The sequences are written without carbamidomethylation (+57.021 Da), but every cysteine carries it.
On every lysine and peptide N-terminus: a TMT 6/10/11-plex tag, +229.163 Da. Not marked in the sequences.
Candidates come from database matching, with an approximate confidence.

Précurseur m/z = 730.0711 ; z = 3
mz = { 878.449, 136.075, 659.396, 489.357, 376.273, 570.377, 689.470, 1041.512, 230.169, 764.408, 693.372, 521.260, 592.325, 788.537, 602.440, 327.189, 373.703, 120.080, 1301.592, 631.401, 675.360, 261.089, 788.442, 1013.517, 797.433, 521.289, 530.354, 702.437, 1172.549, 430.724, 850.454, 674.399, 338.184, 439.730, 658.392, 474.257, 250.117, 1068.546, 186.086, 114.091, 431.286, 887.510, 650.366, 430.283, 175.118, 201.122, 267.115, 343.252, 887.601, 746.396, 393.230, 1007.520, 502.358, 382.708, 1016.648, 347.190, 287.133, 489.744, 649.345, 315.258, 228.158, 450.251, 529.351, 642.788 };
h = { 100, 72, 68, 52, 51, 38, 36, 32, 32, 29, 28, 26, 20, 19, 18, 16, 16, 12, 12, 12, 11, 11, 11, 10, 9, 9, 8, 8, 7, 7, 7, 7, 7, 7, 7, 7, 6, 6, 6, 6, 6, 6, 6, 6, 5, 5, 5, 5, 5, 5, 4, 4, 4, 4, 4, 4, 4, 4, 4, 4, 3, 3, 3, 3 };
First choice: YGAATANYMEVVSLLK (confidence 99%)
Formula: C94[13C]8H164N20[15N]2O28S | Theoretical neutral mass: 2187.2015 Da | Precursor mass error: -4.6 ppm | Explained intensity: 63% | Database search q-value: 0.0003 | Measured neutral mass: 2187.191 Da
Peak identities:
  376.273 y1
  489.357 y2
  602.440 y3
  689.470 y4
  788.537 y5
  887.601 y6
  1016.648 y7
  393.230 b1
  450.251 b2
  521.289 b3
  592.325 b4
  693.372 b5
  764.408 b6
  878.449 b7
  1041.512 b8
  1172.549 b9
  1301.592 b10
  675.360 b5-H2O
  746.396 b6-H2O
  850.454 a7
  1013.517 a8
  186.086 internal-AN
  201.122 internal-SL
  261.089 internal-ME
  287.133 internal-TAN
  136.075 Imm-Y
  230.169 intact tag
Probable co-eluting peptide: YGISFVDGLATFQISNAR/3 at m/z 730.05, with y1 175.118, b4 650.366, b5 797.433, y9 1007.520, b8 1068.546

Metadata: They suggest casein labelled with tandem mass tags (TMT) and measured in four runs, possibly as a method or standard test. Protease used: trypsin. Spectra were acquired by HCD fragmentation.